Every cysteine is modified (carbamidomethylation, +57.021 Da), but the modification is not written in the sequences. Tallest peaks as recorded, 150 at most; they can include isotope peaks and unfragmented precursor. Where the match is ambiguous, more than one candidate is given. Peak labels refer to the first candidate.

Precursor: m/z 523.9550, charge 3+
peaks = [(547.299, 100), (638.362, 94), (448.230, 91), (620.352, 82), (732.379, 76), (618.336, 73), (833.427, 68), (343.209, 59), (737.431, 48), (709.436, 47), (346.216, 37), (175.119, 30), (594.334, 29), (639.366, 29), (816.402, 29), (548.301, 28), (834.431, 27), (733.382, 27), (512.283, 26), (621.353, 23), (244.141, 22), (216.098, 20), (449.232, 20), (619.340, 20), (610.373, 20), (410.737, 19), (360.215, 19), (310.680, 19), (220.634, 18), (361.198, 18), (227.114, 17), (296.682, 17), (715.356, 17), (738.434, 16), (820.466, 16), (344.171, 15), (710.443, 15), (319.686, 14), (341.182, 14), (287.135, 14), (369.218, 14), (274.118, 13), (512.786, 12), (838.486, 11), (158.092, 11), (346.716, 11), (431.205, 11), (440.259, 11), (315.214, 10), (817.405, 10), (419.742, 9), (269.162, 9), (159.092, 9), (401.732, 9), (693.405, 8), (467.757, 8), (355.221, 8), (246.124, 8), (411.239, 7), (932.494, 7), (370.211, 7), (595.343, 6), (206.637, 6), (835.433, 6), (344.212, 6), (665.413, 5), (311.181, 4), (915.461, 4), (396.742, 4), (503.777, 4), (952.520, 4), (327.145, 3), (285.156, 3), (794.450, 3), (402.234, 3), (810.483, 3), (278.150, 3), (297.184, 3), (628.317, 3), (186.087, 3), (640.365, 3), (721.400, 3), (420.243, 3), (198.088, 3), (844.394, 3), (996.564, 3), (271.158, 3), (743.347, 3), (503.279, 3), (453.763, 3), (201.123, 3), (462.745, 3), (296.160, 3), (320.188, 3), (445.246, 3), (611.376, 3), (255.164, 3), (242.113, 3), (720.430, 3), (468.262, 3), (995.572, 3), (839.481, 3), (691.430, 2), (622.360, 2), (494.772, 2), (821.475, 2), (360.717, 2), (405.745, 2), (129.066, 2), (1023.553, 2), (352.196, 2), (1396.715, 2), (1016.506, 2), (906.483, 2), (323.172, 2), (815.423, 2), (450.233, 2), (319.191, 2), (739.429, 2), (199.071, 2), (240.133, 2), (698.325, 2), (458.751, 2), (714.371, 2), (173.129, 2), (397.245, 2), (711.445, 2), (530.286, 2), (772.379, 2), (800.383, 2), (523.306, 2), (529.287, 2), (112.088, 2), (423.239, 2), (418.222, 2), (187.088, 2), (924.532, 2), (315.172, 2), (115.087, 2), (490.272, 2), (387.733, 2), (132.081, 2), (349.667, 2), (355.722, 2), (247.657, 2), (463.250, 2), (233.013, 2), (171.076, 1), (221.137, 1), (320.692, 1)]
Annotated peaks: 175.119 is y1, 361.198 is y2, 448.230 is y3, 547.299 is y4, 618.336 is y5, 732.379 is y6, 833.427 is y7, 932.494 is y8, 244.141 is b2, 343.209 is b3, 440.259 is b4, 220.634 is b4++, 269.162 is b5++, 638.362 is b6, 319.686 is b6++, 737.431 is b7, 369.218 is b7++, 838.486 is b8, 419.742 is b8++, 952.520 is b9, 1023.553 is b10, 512.283 is b10++, 158.092 is y1-NH3, 344.171 is y2-NH3, 431.205 is y3-NH3, 529.287 is y4-H2O, 714.371 is y6-H2O, 715.356 is y6-NH3, 815.423 is y7-H2O, 816.402 is y7-NH3, 915.461 is y8-NH3, 227.114 is b2-NH3, 423.239 is b4-NH3, 620.352 is b6-H2O, 310.680 is b6-H2O++, 360.215 is b7-H2O++, 820.466 is b8-H2O, 410.737 is b8-H2O++, 467.757 is b9-H2O++, 503.279 is b10-H2O++, 315.214 is a3, 709.436 is a7, 810.483 is a8, 924.532 is a9, 173.129 is internal-TV-CO, 186.087 is internal-NA, 198.088 is internal-TN-H2O, 201.123 is internal-TV, 216.098 is internal-TN, 246.124 is internal-SW-CO, 274.118 is internal-SW, 278.150 is internal-PPT-H2O, 285.156 is internal-NAV, 287.135 is internal-TNA, 296.160 is internal-PPT, 112.088 is Imm-R-NH3, 159.092 is Imm-W, 221.137 is b4++ isotope, 311.181 is b6-H2O++ isotope, 320.188 is b6++ isotope, 320.692 is b6++ 2nd isotope, 344.212 is b3 isotope, 360.717 is b7-H2O++ isotope, 411.239 is b8-H2O++ isotope, 420.243 is b8++ isotope, 449.232 is y3 isotope, 450.233 is y3 2nd isotope, 468.262 is b9-H2O++ isotope, 503.777 is b10-H2O++ isotope, 512.786 is b10++ isotope, 548.301 is y4 isotope, 619.340 is y5 isotope, 621.353 is b6-H2O isotope, 622.360 is b6-H2O 2nd isotope, 639.366 is b6 isotope, 640.365 is b6 2nd isotope, 710.443 is a7 isotope, 711.445 is a7 2nd isotope, 733.382 is y6 isotope, 738.434 is b7 isotope, 817.405 is y7-NH3 isotope, 821.475 is b8-H2O isotope, 834.431 is y7 isotope, 835.433 is y7 2nd isotope
Putative peptide: SRVPPTVTNAVSWR
How sure: 99%
Modifications: none; Share of listed intensity explained: 83%; Cleavages seen: 12 of 13; Source protein: AP-1 complex subunit mu-2 (AP1M2, Q9Y6Q5); Protein positions: 147-160; Organism: Homo sapiens; Precursor neutral mass: 1568.843 Da; Order not fixed by the main ion series: S1-R2

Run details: Sample organism: Homo sapiens. Digestion of the proteins employed trypsin. Fragmentation mode: HCD.